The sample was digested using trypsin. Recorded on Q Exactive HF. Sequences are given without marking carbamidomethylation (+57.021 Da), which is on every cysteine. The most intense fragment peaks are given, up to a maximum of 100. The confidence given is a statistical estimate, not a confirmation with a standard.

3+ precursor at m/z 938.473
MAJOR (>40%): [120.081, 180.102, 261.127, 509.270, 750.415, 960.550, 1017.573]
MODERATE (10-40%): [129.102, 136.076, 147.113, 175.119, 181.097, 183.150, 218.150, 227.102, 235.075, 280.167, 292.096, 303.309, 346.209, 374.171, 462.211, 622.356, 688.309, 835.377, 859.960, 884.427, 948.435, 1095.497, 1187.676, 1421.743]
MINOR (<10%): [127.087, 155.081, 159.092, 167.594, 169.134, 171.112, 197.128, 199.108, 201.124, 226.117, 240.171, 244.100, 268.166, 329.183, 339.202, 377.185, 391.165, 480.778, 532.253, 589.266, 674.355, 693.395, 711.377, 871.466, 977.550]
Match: LM[+15.9949]PEFWQFPTVSM[+15.9949]GLGPIGAIYQAK - confident, 99%
Modified residues: oxidation on M2 and oxidation on M13
Calculated monoisotopic mass: 2812.3968 Da
Explained intensity: 80%
Order taken from the database: L1-M2, P3-Q7, P9-V11, S12-M13, G14-L15, P17-I18
Interpreted peaks: {"147.113": "y1 +K", "218.150": "y2 +A", "346.209": "y3 +Q", "509.270": "y4 +Y", "622.356": "y5 +I", "693.395": "y6 +A", "750.415": "y7 +G", "960.550": "y9 +PI", "480.778": "y9++", "1017.573": "y10 +G", "1187.676": "y12 +GL", "1421.743": "y14 +SM[+15.9949]", "711.377": "y14++", "859.960": "y17++ +PTV", "261.127": "b2 +LM[+15.9949]", "948.435": "b7", "1095.497": "b8 +F", "129.102": "y1-H2O", "201.124": "y2-NH3", "329.183": "y3-NH3", "197.128": "b2-CH4SO", "884.427": "b7-CH4SO", "127.087": "internal GP-CO", "155.081": "internal GP", "171.112": "internal GL", "181.097": "internal PT-H2O", "199.108": "internal PT", "227.102": "internal PE", "235.075": "internal SM[+15.9949]", "268.166": "internal LGP", "292.096": "internal SM[+15.9949]G", "339.202": "internal PIGA", "374.171": "internal PEF", "391.165": "internal VSM[+15.9949]G", "462.211": "internal FWQ", "589.266": "internal PTVSM[+15.9949]G", "688.309": "internal PEFWQ", "835.377": "internal PEFWQF", "120.081": "imm(F)", "136.076": "imm(Y)", "159.092": "imm(W)"}